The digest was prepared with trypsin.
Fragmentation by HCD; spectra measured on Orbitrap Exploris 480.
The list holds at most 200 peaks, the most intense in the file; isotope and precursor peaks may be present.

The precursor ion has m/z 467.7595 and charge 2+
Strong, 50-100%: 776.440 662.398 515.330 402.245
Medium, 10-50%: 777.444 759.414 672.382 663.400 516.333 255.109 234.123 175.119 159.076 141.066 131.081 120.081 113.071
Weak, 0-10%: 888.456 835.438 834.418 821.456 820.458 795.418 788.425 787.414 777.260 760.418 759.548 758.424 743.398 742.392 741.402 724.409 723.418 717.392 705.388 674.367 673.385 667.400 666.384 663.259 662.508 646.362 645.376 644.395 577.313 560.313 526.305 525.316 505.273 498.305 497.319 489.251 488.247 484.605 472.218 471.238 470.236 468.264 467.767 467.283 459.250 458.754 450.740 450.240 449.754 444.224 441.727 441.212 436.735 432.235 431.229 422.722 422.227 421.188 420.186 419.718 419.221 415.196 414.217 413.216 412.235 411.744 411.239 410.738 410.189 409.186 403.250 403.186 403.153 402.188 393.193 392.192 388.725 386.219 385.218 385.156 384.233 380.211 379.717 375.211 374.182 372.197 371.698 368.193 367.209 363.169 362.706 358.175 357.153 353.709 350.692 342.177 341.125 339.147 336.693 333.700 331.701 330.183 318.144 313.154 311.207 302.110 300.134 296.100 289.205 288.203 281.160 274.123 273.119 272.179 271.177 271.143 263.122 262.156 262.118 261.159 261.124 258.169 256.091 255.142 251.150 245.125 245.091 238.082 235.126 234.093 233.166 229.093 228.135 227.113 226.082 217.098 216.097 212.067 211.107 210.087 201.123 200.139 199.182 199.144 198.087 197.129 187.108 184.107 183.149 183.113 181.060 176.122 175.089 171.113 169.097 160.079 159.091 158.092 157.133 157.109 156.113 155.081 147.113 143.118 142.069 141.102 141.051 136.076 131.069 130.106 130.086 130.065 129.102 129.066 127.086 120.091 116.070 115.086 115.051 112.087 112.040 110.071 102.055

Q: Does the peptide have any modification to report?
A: No, there is none to report.

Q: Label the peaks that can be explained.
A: 112.087 Imm-R-NH3 | 120.081 Imm-F | 131.081 a2+ | 141.066 b2-H2O+ | 142.069 b2-H2O+ 13C | 157.109 y1-H2O+ | 158.092 y1-NH3+ | 159.076 b2+ | 160.079 b2+ 13C | 175.119 y1+ | 176.122 y1+ 13C | 198.087 int(TN-H2O) | 200.139 int(IN-CO) | 216.097 int(TN) | 228.135 int(IN) | 233.166 int(FI-CO) | 234.123 int(NF-CO) | 235.126 int(NF-CO) 13C | 245.125 a3+ | 255.109 b3-H2O+ | 256.091 b3-NH3+ | 258.169 y4++ | 261.159 int(FI) | 262.118 int(NF) | 263.122 int(NF) 13C | 271.177 y2-NH3+ | 272.179 y2-NH3+ 13C | 273.119 b3+ | 274.123 b3+ 13C | 288.203 y2+ | 289.205 y2+ 13C | 331.701 y5++ | 363.169 int(TNF) | 380.211 y6-NH3++ | 384.233 y3-H2O+ | 385.218 y3-NH3+ | 386.219 y3-NH3+ 13C | 388.725 y6++ | 392.192 a4+ | 393.193 a4+ 13C | 402.245 y3+ | 403.250 y3+ 13C | 420.186 b4+ | 421.188 b4+ 13C | 458.754 parent-H2O++ | 459.250 parent-NH3++ | 497.319 y4-H2O+ | 498.305 y4-NH3+ | 515.330 y4+ | 516.333 y4+ 13C | 645.376 y5-NH3+ | 662.398 y5+ | 663.400 y5+ 13C | 742.392 b7-H2O+ | 743.398 b7-H2O+ 13C | 759.414 y6-NH3+ | 760.418 y6-NH3+ 13C | 776.440 y6+ | 777.444 y6+ 13C

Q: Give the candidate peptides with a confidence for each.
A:
1. GTNFINLR 99%

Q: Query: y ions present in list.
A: y1, y2, y3, y4, y5 and y6.

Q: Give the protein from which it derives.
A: Imidazole glycerol phosphate synthase subunit HisF (hisF, B2UQA2), residues 20 to 27.

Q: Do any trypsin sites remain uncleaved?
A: No, none.